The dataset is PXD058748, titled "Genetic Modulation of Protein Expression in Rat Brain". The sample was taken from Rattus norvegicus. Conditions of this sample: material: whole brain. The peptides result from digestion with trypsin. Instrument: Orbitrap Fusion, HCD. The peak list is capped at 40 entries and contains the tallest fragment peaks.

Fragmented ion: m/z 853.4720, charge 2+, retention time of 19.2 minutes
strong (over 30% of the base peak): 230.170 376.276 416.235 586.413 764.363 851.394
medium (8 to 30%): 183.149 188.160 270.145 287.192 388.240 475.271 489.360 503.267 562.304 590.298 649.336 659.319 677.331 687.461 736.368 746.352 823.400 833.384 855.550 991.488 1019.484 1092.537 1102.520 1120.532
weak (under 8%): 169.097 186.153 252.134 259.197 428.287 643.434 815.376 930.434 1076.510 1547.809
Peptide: [+229.1629]-GESSSSSPATPIK[+229.1629]
Assignment confidence: 99%
Other candidates: none
Modifications: a TMT 6/10/11-plex tag on the N-terminus and a TMT 6/10/11-plex tag on K13
Chemical formula: C67[13C]8H126N16[15N]2O26
Intensity explained: 93%
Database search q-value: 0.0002
Order not shown by the fragments: P8-A9
Ions assigned:
| m/z | ion |
|---|---|
| 376.276 | y1 |
| 489.360 | y2 |
| 586.413 | y3 |
| 687.461 | y4 |
| 855.550 | y6 |
| 287.192 | b1 |
| 416.235 | b2 |
| 503.267 | b3 |
| 590.298 | b4 |
| 677.331 | b5 |
| 764.363 | b6 |
| 851.394 | b7 |
| 1019.484 | b9 |
| 1120.532 | b10 |
| 659.319 | b5-H2O |
| 746.352 | b6-H2O |
| 833.384 | b7-H2O |
| 930.434 | b8-H2O |
| 1102.520 | b10-H2O |
| 259.197 | a1 |
| 388.240 | a2 |
| 475.271 | a3 |
| 562.304 | a4 |
| 649.336 | a5 |
| 736.368 | a6 |
| 823.400 | a7 |
| 991.488 | a9 |
| 1092.537 | a10 |
| 169.097 | int(PA) |
| 252.134 | int(PAT-H2O) |
| 270.145 | int(PAT) |
| 230.170 | tag ion |